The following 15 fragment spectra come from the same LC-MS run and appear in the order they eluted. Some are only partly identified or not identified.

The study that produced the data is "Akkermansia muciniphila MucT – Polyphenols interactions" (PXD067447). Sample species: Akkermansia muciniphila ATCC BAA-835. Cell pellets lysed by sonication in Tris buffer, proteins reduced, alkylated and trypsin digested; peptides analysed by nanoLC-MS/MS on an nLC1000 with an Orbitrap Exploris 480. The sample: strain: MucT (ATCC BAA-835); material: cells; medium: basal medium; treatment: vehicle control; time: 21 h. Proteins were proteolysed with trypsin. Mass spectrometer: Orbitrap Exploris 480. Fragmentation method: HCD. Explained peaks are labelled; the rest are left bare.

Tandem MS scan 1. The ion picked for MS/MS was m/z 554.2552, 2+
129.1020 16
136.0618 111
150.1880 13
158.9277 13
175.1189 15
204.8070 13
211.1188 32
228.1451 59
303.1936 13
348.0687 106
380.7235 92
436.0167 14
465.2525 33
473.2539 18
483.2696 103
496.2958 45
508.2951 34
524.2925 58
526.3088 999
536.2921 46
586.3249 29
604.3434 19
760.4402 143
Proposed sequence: unknown

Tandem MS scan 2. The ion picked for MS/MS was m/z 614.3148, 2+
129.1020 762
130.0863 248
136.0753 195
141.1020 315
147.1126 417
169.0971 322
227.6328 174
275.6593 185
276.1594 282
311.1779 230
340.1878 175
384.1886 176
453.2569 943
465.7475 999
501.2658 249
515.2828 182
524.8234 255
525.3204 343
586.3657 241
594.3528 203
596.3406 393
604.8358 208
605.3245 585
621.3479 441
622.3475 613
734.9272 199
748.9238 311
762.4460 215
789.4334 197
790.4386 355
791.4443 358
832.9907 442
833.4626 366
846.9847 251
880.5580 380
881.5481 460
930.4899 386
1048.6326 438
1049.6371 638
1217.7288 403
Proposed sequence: unidentified

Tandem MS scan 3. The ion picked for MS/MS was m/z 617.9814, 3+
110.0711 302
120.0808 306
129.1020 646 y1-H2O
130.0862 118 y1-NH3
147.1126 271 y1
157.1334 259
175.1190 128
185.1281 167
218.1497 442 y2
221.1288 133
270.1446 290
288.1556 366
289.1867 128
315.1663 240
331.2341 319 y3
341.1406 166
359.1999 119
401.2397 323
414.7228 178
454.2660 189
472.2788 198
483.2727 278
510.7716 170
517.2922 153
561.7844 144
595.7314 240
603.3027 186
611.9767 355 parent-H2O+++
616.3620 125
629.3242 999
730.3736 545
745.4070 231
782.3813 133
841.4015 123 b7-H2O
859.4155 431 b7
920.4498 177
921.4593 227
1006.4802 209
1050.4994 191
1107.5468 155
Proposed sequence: TLNDMRQEYEQLIAK 80%

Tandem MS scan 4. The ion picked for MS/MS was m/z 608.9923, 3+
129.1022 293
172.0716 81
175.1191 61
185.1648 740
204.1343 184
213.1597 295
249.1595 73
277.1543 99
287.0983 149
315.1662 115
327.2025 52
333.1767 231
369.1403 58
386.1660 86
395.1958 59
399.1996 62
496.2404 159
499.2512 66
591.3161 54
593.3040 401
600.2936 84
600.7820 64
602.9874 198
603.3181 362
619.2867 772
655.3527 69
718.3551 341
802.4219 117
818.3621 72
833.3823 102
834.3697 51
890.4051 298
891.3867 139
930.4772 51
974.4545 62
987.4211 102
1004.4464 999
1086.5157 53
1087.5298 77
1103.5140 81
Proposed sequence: unidentified
Part of the spectrum fits: IVNGDVPESMR [z=2] - y1 175.12, b2 213.16, b3 327.20, b5 499.25, y5 619.29, y6 718.36, y7 833.38, y8 890.41, y9 1004.45, y10 1103.51

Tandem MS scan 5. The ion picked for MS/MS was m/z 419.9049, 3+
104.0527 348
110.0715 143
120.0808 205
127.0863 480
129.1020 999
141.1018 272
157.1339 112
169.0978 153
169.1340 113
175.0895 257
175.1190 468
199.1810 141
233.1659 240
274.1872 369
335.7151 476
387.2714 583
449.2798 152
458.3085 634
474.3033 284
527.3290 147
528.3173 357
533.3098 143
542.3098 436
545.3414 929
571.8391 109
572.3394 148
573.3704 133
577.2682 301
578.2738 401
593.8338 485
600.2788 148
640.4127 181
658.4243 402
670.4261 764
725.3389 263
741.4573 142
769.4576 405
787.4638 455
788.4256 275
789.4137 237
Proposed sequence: none found

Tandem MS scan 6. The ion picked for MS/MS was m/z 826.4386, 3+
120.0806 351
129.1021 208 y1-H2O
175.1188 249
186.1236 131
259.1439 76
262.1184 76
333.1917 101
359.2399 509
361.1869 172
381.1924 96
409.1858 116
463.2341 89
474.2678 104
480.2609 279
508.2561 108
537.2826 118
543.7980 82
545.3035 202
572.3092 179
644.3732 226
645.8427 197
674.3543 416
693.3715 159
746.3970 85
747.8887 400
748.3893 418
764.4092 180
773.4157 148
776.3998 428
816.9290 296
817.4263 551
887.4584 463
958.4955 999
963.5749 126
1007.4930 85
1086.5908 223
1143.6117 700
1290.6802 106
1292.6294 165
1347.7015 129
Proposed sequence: EVLIQVNPQDHSALISQNQICK 35%; or TTRQVMKDLAESRPSLGYAPTR 20%
Likely co-fragmented peptide: VGFGFGKANEVADAIR [z=2] - y1 175.12, y3 359.24, b4 361.19, y4 474.27, b5 508.26, y5 545.30, y6 644.37, b7 693.37, b8 764.41, y7 773.42, y8 887.46, y9 958.50, b10 1007.49, y10 1086.59, y11 1143.61, y12 1290.68, b13 1292.63, y13 1347.70

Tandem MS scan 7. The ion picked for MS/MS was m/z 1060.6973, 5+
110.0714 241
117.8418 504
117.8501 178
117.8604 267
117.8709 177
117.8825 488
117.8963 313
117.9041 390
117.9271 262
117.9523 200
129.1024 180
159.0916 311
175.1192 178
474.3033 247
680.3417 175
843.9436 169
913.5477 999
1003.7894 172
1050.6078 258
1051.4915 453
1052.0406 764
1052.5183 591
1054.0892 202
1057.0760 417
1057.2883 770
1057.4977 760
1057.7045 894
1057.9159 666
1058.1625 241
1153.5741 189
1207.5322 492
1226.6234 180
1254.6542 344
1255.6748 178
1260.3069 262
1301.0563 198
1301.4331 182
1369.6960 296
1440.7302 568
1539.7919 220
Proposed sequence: unknown
Part of the spectrum fits: ANTFFVADTCHPQTISVIR [z=2] - y1 175.12, y4 474.30, b6 680.34, y8 913.55, y9 1050.61, y11 1254.65, y12 1369.70, y13 1440.73, y14 1539.79

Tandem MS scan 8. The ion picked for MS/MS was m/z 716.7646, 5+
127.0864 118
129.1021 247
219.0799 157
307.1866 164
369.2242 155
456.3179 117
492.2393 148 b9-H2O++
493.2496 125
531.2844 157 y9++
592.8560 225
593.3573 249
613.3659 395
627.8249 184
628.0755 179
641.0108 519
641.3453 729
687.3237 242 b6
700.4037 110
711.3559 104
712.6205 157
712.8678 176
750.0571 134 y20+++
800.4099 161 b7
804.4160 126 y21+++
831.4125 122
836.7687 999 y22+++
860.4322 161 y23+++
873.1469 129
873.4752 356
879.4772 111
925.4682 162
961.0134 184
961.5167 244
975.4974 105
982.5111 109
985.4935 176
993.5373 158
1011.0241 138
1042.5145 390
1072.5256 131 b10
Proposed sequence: MNRDAVLNSAPYVAEFARVEGLDAHNHSIQVR 30%; or MDRNAVLNSAPYVAEFARVEGLDAHNHSIQVR 30%
Likely co-fragmented peptide: KITIPDPNNIGPMTTWPPR [z=3] - y3 369.22, b4 456.32, y8 985.49, b9 993.54, y9 1042.51

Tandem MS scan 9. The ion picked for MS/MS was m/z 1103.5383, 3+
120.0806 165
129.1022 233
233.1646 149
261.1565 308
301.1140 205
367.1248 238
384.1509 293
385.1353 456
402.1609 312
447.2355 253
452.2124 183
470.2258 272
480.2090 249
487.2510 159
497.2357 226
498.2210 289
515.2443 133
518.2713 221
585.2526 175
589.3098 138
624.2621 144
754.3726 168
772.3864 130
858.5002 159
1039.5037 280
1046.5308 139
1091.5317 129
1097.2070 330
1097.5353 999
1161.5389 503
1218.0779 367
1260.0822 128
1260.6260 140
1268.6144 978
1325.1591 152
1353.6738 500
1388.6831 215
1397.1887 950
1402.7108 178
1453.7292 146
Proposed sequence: unidentified

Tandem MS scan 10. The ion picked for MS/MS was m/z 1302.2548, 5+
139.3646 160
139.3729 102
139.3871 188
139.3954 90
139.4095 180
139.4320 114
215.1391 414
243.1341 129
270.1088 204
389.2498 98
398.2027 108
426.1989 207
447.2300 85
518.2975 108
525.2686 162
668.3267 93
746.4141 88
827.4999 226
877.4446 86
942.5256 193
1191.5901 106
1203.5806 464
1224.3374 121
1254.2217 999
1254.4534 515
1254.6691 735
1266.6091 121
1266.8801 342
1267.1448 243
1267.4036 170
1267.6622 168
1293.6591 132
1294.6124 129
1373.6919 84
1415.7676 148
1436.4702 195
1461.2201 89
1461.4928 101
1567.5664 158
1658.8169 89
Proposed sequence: unidentified

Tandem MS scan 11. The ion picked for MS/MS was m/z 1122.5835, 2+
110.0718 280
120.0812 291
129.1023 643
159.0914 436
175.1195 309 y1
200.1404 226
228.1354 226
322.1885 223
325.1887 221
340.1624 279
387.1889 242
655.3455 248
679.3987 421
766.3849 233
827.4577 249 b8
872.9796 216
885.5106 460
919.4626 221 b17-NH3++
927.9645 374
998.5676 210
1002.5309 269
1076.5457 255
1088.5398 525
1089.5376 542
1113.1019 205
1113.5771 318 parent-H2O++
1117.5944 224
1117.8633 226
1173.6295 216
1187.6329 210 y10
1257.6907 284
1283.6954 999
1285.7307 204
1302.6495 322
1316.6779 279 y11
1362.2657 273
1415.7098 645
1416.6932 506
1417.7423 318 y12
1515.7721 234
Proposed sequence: VLDLLEGSTEARDRVEANTR 85%
Calculated mass: 2243.1506 Da
Protein's organism: Akkermansia muciniphila

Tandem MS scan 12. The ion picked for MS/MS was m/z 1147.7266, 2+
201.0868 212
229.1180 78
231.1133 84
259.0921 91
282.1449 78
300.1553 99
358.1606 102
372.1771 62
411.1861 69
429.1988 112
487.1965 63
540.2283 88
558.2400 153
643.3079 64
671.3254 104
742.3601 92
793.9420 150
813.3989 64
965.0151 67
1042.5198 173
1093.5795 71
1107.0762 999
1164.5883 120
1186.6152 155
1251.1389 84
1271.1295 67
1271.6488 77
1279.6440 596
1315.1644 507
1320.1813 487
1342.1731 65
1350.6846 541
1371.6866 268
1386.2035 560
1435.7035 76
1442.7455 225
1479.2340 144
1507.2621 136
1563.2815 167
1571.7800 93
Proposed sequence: unidentified
Part of the spectrum fits: EAVEELAAAGEWQELNDRFYKTLAFGTGGLR [z=3] - b2 201.09, b3 300.16, b4 429.20, b5 558.24, b6 671.33, b7 742.36, b8 813.40

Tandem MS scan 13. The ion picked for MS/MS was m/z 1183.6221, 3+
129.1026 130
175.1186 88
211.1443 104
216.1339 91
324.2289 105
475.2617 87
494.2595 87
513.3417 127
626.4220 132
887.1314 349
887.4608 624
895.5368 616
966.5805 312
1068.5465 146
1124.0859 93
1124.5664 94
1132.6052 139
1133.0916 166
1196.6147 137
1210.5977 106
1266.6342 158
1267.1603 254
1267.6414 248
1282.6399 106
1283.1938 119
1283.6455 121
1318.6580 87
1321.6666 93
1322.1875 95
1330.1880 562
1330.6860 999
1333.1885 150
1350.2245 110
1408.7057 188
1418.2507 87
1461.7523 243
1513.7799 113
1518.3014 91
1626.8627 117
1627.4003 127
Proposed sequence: no peptide assigned

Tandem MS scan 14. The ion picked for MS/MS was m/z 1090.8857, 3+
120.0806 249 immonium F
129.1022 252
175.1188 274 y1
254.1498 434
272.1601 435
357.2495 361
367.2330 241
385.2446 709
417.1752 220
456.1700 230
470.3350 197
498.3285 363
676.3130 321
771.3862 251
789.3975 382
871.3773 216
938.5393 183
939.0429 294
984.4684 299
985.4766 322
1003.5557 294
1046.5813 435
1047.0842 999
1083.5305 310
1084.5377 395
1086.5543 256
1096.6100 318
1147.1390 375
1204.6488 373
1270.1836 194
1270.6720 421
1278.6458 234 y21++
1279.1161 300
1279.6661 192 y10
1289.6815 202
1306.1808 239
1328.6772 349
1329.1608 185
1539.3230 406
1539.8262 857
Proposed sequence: AAAMSLAVNGFINDLVQEFPMEYSVELRR 45%

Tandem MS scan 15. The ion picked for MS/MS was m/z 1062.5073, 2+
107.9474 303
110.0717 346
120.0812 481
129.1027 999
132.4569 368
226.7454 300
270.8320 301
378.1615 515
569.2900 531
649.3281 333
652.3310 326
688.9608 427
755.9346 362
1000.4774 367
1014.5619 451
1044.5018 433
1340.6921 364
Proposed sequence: no peptide assigned